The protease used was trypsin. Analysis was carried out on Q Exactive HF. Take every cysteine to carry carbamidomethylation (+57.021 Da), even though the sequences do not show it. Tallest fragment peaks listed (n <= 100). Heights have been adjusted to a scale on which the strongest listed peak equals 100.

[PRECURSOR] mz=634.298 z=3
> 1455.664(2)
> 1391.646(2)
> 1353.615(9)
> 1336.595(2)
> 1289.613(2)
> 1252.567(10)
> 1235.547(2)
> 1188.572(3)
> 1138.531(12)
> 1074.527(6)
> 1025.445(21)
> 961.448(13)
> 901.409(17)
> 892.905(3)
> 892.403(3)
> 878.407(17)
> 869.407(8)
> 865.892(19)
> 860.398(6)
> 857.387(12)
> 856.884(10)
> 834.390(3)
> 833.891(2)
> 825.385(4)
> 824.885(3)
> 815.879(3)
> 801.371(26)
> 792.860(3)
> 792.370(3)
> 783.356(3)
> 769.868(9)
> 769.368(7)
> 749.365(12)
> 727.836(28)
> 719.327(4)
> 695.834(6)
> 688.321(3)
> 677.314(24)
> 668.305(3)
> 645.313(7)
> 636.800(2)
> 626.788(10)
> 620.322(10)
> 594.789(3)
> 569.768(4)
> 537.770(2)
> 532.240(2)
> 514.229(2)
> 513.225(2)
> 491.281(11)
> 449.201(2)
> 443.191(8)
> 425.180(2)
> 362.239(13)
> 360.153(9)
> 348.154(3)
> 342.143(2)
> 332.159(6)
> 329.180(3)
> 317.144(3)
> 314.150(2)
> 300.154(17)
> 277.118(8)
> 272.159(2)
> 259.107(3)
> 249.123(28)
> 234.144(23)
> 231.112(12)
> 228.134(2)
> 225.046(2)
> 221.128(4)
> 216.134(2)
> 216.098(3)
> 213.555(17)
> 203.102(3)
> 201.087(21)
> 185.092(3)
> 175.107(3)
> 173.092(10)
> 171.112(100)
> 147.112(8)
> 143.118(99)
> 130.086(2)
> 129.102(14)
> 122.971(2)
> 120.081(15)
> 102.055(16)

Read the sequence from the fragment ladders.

The precursor sits at m/z 634.298 with charge 3+, so the neutral mass is 1899.872 Da.

We read the y series from the C-terminus, starting from water plus a proton (19.018):
y1 147.112: +128.094 = K
y2 234.144: +87.032 = S
y3 362.239: +128.095 = K
y4 491.281: +129.042 = E
y5 620.322: +129.041 = E
y6 749.365: +129.043 = E
y7 878.407: +129.042 = E
y8 1025.445: +147.038 = M(+15.99)
y9 1138.531: +113.086 = L/I
y10 1252.567: +114.036 = N
y11 1353.615: +101.048 = T
Delta mass, final y ion to intact peptide (MH+): 547.26 = a stretch that the mass alone does not identify

From a start of one proton (1.007), the b ions read from the N-terminal end:
b2 171.112: +170.105 = possibly A + V, or G + L/I
b3 300.154: +129.042 = E

Between the cleavages of b 300.154 and y 1353.615, by the precursor mass: 248.12 = possibly F + T

That gives [170.105]E[248.12]TNLM[Oxidation]EEEEKSK; these steps do not settle the rest. Leu and Ile weigh the same, so both are written L.

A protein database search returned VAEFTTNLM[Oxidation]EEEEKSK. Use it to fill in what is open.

170.105: VA, 170.106 by calculation
248.12: FT, 248.116 by calculation
Its calculated mass is 1899.877 Da, and the precursor gives 1899.872.

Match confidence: confident
Assignments: {"b2": 171.11, "a2": 143.12, "internal FT": 249.12, "y12 2+": 727.84, "y13 2+": 801.37, "y11 2+": 677.31, "y2": 234.14, "internal AE": 201.09, "y8": 1025.45, "y14 2+": 865.89, "y15 2+": 901.41, "b3": 300.15, "y7": 878.41, "E immonium": 102.06, "F immonium": 120.08, "y1-H2O": 129.10, "y8-CH4SO": 961.45, "y3": 362.24, "internal FT-H2O": 231.11, "y14-H2O 2+ isotope": 857.39, "y9": 1138.53, "y6": 749.37, "y4": 491.28, "y10": 1252.57, "internal AE-CO": 173.09, "y10 2+": 626.79, "y5": 620.32, "y14-H2O 2+": 856.88, "y11": 1353.62, "y13-CH4SO 2+ isotope": 769.87, "y15-CH4SO 2+": 869.41, "internal EF": 277.12, "y1": 147.11, "y13-CH4SO 2+": 769.37, "y11-CH4SO 2+": 645.31, "y7-H2O": 860.40, "y12-CH4SO 2+": 695.83, "y9-CH4SO": 1074.53, "internal FT-CO": 221.13, "y12-NH3 2+": 719.33, "y9 2+": 569.77, "internal AEF": 348.15, "internal EF-H2O": 259.11, "y15-H2O 2+ isotope": 892.91, "internal TT": 203.10, "y10-CH4SO": 1188.57, "internal TN": 216.10, "y13-NH3 2+": 792.86, "internal TT-CO": 175.11, "y14-CH4SO 2+ isotope": 834.39, "y15-H2O 2+": 892.40, "internal TT-H2O": 185.09, "internal TTN": 317.14, "y11-H2O 2+": 668.31, "internal TNL": 329.18, "y10-CH4SO 2+": 594.79, "y13-H2O 2+": 792.37, "y10-NH3": 1235.55, "y11-CH4SO": 1289.61, "y2-H2O": 216.13, "y1-NH3": 130.09, "y9-CH4SO 2+": 537.77, "internal NL": 228.13, "y8 2+": 513.23, "y11-NH3": 1336.60, "y14-CH4SO 2+": 833.89, "internal AEFT": 449.20, "a3": 272.16}